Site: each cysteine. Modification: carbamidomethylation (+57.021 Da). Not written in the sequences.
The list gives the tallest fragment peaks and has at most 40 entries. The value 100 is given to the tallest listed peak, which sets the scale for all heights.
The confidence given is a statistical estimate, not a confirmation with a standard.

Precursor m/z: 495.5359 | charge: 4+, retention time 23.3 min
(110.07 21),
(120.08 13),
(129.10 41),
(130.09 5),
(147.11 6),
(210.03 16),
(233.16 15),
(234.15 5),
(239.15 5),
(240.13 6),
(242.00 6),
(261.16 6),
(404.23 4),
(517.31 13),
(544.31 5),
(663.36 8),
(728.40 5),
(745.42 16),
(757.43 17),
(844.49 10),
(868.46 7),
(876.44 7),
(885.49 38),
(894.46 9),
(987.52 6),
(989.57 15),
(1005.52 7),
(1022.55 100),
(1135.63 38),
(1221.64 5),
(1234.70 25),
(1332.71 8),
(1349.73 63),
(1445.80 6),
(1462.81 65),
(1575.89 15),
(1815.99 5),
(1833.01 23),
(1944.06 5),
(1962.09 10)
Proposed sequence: KQFIIDVIHQGRPNVSK
Confidence: very high
Mods: none | Molecular formula: C89H147N27O24 | Theoretical neutral mass: 1978.1112 Da | Mass error: +1.6 ppm | Backbone bonds with an ion: 11 of 16 | From protein: 40S ribosomal protein S24 (ACA1_069330, L8HCS6) | Residues: 20-36 | Protein's organism: Acanthamoeba castellanii | Order taken from the database: K1-F3, G11-R12, P13-V15
What each peak is:
147.11  y1
234.15  y2
544.31  y5
757.43  y7
885.49  y8
1022.55  y9
1135.63  y10
1234.70  y11
1349.73  y12
1462.81  y13
1575.89  y14
404.23  b3
517.31  b4
745.42  b6
844.49  b7
1833.01  b16
129.10  y1-H2O
130.09  y1-NH3
868.46  y8-NH3
1005.52  y9-NH3
1332.71  y12-NH3
1445.80  y13-NH3
239.15  b2-H2O
240.13  b2-NH3
120.08  b2-H2O++
728.40  b6-NH3
1815.99  b16-NH3
233.16  internal FI-CO
261.16  internal FI
110.07  H immonium

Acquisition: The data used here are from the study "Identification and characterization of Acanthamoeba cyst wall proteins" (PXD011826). Taxonomy: Acanthamoeba castellanii str. Neff. Recorded for this sample: strain: Neff; material: purified mature cyst walls. Peptides were generated by digestion with trypsin.